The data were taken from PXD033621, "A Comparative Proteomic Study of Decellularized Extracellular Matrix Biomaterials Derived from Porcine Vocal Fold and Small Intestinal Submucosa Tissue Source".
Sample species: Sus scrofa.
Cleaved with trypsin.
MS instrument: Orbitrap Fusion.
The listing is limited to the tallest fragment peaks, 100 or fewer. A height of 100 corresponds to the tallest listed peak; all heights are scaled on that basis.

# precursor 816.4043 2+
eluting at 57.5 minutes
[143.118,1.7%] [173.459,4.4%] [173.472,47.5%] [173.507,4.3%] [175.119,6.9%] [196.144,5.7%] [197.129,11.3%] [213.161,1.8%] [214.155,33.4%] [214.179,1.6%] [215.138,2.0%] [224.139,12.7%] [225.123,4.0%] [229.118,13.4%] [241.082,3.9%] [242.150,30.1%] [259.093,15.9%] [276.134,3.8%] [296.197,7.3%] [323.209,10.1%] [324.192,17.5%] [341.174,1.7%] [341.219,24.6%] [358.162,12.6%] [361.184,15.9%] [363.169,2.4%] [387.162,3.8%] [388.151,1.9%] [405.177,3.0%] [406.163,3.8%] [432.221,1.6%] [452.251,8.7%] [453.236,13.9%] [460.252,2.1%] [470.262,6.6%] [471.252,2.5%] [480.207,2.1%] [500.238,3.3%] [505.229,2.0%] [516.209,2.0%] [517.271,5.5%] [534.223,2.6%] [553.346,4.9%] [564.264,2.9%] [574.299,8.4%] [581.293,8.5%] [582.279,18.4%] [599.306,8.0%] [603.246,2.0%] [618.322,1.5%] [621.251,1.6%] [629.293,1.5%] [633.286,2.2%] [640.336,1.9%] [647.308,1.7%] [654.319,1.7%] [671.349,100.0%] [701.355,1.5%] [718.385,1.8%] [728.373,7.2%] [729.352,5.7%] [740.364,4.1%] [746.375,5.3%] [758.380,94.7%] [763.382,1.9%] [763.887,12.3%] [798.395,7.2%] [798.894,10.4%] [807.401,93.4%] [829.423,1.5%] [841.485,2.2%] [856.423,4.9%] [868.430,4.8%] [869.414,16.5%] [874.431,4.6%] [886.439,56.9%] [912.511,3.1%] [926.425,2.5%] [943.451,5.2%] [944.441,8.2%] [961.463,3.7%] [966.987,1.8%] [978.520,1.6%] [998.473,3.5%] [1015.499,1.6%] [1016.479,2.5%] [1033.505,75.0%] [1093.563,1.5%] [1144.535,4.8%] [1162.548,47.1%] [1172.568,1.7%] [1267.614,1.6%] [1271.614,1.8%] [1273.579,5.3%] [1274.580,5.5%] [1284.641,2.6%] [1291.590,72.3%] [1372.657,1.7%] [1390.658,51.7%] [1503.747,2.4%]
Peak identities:
175.119 → y1+
361.184 → y3+
460.252 → y4+
517.271 → y5+
574.299 → y6+
671.349 → y7+
758.380 → y8+
886.439 → y9+
1033.505 → y10+
1162.548 → y11+
1291.590 → y12+
1390.658 → y13+
1503.747 → y14+
242.150 → b2+
341.219 → b3+
470.262 → b4+
599.306 → b5+
746.375 → b6+
874.431 → b7+
961.463 → b8+
1172.568 → b11+
654.319 → y7-NH3+
740.364 → y8-H2O+
868.430 → y9-H2O+
869.414 → y9-NH3+
1015.499 → y10-H2O+
1016.479 → y10-NH3+
1144.535 → y11-H2O+
1273.579 → y12-H2O+
1372.657 → y13-H2O+
224.139 → b2-H2O+
225.123 → b2-NH3+
323.209 → b3-H2O+
324.192 → b3-NH3+
452.251 → b4-H2O+
453.236 → b4-NH3+
581.293 → b5-H2O+
582.279 → b5-NH3+
729.352 → b6-NH3+
856.423 → b7-H2O+
943.451 → b8-H2O+
944.441 → b8-NH3+
214.155 → a2+
807.401 → prec-H2O++
213.161 → int. LV
229.118 → int. VE
241.082 → int. EE-H2O
259.093 → int. EE
276.134 → int. FQ
358.162 → int. VEE
363.169 → int. FQS
388.151 → int. EEF-H2O
405.177 → int. EFQ
406.163 → int. EEF
505.229 → int. VEEF
534.223 → int. EEFQ
1274.580 → y12-H2O+ isotope
Top hit: QLVEEFQSPGGVGER (0.99)
Mods: none; Error: -0.6 ppm; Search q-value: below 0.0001